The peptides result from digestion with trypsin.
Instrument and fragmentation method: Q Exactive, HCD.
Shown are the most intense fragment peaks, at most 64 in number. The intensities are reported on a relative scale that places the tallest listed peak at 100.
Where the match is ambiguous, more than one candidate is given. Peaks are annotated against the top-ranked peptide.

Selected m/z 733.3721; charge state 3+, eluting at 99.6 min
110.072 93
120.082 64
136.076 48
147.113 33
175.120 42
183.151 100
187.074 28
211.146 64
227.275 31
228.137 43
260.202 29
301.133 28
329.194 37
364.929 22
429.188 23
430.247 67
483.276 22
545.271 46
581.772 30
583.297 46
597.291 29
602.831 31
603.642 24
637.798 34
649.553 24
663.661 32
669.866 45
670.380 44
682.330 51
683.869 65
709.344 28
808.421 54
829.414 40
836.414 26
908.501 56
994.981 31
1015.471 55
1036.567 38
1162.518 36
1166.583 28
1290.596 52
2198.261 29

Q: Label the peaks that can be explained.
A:
175.120  y1
329.194  y3
430.247  y4
545.271  y5
682.330  y6
829.414  y7
1015.471  y9
1162.518  y10
581.772  y10++
1290.596  y11
211.146  b2
908.501  b8
1036.567  b9
183.151  a2
187.074  AD internal
228.137  QV internal
301.133  YH internal
429.188  YHQ internal
110.072  imm. H
120.082  imm. F
136.076  imm. Y

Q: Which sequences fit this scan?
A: PIYHQVAVQFADFHDTPGR
Confidence in the match: 99%